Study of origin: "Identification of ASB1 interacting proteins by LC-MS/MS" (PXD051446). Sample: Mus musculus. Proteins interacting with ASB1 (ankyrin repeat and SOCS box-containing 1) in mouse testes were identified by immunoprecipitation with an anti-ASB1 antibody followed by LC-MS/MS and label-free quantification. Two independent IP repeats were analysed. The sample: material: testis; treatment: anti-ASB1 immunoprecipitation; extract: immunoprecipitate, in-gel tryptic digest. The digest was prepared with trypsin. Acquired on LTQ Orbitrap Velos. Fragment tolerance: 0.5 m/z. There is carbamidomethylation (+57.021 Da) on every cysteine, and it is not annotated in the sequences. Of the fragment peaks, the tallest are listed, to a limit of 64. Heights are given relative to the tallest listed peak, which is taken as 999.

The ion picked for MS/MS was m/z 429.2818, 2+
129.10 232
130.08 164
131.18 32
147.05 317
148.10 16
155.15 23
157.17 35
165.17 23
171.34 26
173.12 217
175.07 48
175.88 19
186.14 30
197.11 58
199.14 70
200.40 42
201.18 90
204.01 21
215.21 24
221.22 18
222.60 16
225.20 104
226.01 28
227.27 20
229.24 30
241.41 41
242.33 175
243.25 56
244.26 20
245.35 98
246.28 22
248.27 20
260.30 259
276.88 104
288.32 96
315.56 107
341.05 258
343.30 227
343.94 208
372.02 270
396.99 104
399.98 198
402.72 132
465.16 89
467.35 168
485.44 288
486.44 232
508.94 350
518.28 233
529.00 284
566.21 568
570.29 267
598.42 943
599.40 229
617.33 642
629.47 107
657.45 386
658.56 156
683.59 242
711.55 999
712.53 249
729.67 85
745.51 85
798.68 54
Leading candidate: EAKRLLK (favoured) / AGSIRLIK (outside chance)
Another sequence also explains some of the peaks.
Fragment annotation for the leading candidate:
y1-18	129.10
y1	147.05
a2	173.12
b2	201.18
y2-18	242.33
y2	260.30
b4-18	467.35
b4	485.44
b5	598.42
b5 iso1	599.40
y5	657.45
y5 iso1	658.56
b6	711.55
b6 iso1	712.53